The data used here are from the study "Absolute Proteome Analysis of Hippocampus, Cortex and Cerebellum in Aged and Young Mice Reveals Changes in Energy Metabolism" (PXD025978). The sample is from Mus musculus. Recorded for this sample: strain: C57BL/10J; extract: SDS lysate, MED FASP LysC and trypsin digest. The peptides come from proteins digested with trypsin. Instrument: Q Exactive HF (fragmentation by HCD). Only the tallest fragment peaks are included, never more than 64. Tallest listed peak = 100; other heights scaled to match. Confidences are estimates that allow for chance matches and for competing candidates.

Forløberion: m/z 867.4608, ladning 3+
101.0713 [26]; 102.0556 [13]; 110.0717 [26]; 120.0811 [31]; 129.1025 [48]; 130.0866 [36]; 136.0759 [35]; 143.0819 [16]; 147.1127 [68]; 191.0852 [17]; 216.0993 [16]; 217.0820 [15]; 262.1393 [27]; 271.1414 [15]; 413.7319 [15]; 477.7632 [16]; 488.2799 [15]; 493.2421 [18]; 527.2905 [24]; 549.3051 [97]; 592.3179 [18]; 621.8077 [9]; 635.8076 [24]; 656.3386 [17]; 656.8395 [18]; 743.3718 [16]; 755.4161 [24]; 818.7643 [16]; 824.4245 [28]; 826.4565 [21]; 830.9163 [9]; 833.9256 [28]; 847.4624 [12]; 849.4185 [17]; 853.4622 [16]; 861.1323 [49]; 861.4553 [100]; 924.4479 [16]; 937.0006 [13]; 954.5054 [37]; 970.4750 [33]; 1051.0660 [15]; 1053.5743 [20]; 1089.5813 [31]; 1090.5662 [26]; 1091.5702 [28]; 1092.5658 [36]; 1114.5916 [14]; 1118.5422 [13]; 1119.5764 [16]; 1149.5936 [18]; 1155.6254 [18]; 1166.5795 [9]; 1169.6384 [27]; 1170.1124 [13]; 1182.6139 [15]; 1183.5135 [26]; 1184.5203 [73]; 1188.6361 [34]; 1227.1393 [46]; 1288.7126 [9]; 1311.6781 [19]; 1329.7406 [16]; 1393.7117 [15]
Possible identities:
1. RLQQTQAQVDEVVDIM(ox)RVNVDK: probable, 90%
Mods: oxidation on M16 | Formula: C108H186N34O38S | Calculated mass: 2599.3388 Da | Precursor mass error: +8.4 ppm | Share of listed intensity explained: 31% | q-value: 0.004 | Source protein: Vesicle-associated membrane protein 2 (Vamp2, P63044) | Protein positions: 31-52
Marked peaks: immonium Q 101.07; immonium E 102.06; y1-H2O 129.10; y1-NH3 130.09; y1 147.11; y2 262.14; b7²⁺ 413.73; b8²⁺ 477.76; b9²⁺ 527.29; b6 755.42; b7 826.46; b15-H2O²⁺ 853.46; parent-H2O³⁺ 861.46; b8 954.51; b9 1053.57; b20²⁺ 1170.11